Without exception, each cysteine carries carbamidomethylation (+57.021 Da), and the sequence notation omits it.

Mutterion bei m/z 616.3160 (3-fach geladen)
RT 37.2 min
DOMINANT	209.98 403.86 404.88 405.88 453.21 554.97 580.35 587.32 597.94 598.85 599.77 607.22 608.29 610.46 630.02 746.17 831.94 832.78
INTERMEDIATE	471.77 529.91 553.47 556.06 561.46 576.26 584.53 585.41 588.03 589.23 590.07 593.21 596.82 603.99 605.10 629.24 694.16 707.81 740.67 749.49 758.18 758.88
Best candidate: SPFQEHTDYLSKPIGK - 0.99
Modifications: none | Elemental formula: C84H127N21O26 | Mass error: +0.0 ppm | Intensity explained: 36% | Bonds covered: 8 of 15 | Measured neutral mass: 1845.926 Da | Residues whose order the peaks leave open: Q4-E5, T7-D8, S11-K16
Peak identities: y6 = 629.24, y8 2+ = 453.21, y10 2+ = 561.46, y11 2+ = 630.02, y13 2+ = 758.88, y14 2+ = 831.94, y14 3+ = 554.97, y15 3+ = 587.32, b5 = 589.23, b8 2+ = 471.77, b9 2+ = 553.47, y13-H2O 2+ = 749.49

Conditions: The peptides come from proteins digested with trypsin. Frag. method: CID. Fragment masses are of low resolution, good to about 0.5 m/z.